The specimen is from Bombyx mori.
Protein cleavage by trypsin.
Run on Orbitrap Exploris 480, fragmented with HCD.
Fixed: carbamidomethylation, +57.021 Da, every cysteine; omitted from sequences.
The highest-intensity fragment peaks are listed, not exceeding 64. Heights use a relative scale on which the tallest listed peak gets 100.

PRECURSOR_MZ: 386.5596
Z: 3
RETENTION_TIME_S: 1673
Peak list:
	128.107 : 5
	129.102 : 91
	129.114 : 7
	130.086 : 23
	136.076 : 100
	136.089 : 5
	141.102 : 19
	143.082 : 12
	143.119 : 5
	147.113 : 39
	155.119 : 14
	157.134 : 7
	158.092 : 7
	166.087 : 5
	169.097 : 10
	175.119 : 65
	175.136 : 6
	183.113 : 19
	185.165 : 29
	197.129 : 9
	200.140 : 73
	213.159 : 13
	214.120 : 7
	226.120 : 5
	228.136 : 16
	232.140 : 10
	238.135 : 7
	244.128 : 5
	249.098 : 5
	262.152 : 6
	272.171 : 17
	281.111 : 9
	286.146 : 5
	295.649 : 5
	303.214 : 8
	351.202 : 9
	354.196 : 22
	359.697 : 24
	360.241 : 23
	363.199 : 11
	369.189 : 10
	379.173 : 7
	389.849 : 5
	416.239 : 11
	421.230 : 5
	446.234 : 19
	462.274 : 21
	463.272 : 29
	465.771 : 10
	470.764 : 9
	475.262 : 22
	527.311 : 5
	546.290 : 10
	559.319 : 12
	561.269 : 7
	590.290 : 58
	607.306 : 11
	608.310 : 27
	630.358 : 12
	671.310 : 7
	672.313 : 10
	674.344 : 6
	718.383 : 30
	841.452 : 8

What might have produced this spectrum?
1. NIVIKN[+0.9840]DKGR, probability 99%

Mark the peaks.
immonium R = 129.114; y1-17 = 158.092; y1 = 175.119; a2 = 200.140; b2 = 228.136; y2 = 232.140; y4(2+) = 238.135; y5(2+) = 295.649; y6(2+) = 359.697; y3 = 360.241; y7(2+) = 416.239; y8(2+) = 465.771; y4 = 475.262; y5 = 590.290; y6 = 718.383

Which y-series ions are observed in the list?
y1, y2, y3, y4, y5, y6, y7 and y8.